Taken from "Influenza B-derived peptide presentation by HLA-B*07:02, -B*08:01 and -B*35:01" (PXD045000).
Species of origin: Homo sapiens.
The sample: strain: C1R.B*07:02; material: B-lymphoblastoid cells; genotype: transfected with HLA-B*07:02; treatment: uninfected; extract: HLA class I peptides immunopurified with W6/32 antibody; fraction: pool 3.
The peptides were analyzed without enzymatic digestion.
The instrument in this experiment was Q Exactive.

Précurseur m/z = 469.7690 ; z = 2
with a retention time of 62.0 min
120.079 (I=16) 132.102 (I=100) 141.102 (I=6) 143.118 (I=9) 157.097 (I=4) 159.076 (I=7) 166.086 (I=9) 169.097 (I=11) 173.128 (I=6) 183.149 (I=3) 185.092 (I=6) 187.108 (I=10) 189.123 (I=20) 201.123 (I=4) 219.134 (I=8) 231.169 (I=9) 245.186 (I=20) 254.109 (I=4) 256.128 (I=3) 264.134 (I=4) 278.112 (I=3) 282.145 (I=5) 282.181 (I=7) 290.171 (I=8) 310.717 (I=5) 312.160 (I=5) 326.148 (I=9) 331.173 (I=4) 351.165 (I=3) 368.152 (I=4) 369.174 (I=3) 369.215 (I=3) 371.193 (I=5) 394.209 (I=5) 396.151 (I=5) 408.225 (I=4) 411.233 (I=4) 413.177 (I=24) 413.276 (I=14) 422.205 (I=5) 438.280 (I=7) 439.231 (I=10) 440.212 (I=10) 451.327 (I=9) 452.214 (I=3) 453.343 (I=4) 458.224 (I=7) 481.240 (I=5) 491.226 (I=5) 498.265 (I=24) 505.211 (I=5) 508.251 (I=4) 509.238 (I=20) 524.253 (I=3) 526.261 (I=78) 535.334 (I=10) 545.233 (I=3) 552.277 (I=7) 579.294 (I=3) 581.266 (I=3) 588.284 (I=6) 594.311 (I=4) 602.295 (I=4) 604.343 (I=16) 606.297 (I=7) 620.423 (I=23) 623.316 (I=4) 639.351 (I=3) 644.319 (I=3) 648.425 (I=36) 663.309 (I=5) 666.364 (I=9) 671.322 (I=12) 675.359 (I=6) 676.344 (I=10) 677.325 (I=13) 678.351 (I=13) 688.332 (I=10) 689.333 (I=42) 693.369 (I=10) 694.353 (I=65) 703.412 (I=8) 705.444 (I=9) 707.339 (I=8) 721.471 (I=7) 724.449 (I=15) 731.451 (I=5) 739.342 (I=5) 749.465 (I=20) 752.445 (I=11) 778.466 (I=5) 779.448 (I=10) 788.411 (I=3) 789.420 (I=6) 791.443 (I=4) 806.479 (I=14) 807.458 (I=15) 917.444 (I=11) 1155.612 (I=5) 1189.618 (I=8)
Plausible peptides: {"SPNNIPALL": "very strong"}
Chemical formula: C42H71N11O13; Monoisotopic mass: 937.5233 Da; Intensity explained: 39%; Protein's organism: Homo sapiens; Order taken from the database: S1-P2
Marked peaks: y(1) at 132.10, a(2) at 157.10, b(2) at 185.09, y(2) at 245.19, IPA internal at 282.18, PNN internal at 326.15, b(4)-NH3 at 396.15, b(4) at 413.18, y(4) at 413.28, PNNI internal at 439.23, a(5) at 498.27, b(5)-H2O at 508.25, b(5)-NH3 at 509.24, b(5) at 526.26, b(6) at 623.32, b(7)-H2O at 676.34, b(7)-NH3 at 677.33, b(7) at 694.35, b(8)-H2O at 789.42